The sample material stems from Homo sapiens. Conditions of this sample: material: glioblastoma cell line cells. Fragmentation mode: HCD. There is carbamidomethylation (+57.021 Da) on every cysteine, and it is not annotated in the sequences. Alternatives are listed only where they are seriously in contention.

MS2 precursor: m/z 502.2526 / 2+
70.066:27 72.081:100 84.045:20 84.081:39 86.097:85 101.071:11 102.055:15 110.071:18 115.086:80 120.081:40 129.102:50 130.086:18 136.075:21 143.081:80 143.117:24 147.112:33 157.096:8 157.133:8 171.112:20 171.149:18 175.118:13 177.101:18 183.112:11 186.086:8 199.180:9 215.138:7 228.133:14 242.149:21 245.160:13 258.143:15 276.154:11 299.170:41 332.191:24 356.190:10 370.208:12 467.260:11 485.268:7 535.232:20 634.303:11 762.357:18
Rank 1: [+43.0058]-VVGAVGSDEK, almost certain, 99%
Calculated monoisotopic mass: 1002.4982 Da; From protein: Prostaglandin reductase 1 (PTGR1, Q14914); Residues: 169-178; Protein's organism: Homo sapiens; Residues whose order the peaks leave open: G6-D8
Fragment assignments: imm V = 72.081, a(1) = 115.086, b(1) = 143.081, y(1)-H2O = 129.102, b(3) = 299.170, imm K-NH3 = 84.081, y(1) = 147.112, int. AV-CO = 143.117, b(2) = 242.149, y(5) = 535.232, imm E-H2O = 84.045, int. AV = 171.112, y(8) = 762.357, y(1)-NH3 = 130.086, imm E = 102.055, y(2)-H2O = 258.143, int. VGA = 228.133, b(4) = 370.208, y(6) = 634.303, y(2) = 276.154, int. VG = 157.096